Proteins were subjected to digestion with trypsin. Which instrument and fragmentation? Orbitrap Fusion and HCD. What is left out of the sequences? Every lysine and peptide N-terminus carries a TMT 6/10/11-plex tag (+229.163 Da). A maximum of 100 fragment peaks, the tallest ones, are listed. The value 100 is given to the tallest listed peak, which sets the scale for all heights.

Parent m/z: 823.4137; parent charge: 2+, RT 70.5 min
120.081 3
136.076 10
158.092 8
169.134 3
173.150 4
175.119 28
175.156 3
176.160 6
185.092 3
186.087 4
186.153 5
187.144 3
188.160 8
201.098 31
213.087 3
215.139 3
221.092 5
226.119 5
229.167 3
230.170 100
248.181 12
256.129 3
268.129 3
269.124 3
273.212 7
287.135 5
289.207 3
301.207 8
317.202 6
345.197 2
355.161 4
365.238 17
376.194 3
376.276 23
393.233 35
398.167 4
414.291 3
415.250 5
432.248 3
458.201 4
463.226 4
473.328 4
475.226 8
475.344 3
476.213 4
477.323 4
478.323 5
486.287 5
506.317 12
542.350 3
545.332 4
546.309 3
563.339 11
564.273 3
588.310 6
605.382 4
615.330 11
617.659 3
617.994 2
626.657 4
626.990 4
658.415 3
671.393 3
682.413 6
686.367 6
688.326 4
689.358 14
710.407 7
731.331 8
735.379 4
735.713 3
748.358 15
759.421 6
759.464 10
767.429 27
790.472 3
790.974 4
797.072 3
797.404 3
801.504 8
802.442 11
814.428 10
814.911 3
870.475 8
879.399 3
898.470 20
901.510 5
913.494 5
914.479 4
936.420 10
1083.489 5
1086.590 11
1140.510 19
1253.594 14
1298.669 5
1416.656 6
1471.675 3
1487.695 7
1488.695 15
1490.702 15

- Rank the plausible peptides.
  YLGFGMPSTSGSGR (near certain)

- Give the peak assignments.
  [(120.081, "Imm-F"), (136.076, "Imm-Y"), (158.092, "y1-NH3"), (175.119, "y1"), (230.170, "whole tag"), (365.238, "a1"), (376.194, "y4"), (393.233, "b1"), (463.226, "y5"), (478.323, "a2"), (506.317, "b2"), (545.332, "b3-H2O"), (563.339, "b3"), (564.273, "y6"), (682.413, "a4"), (710.407, "b4"), (731.331, "y8-NH3"), (748.358, "y8"), (767.429, "b5"), (870.475, "a6"), (879.399, "y9"), (898.470, "b6"), (936.420, "y10"), (1083.489, "y11"), (1140.510, "y12"), (1253.594, "y13")]

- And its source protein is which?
  Caseinolytic protease chaperone subunit, isoform C (ClpX, A0A0B4LID7), residues 480 to 493.

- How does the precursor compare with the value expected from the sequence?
  The mass error is -0.3 ppm, as the calculated m/z is 823.4139.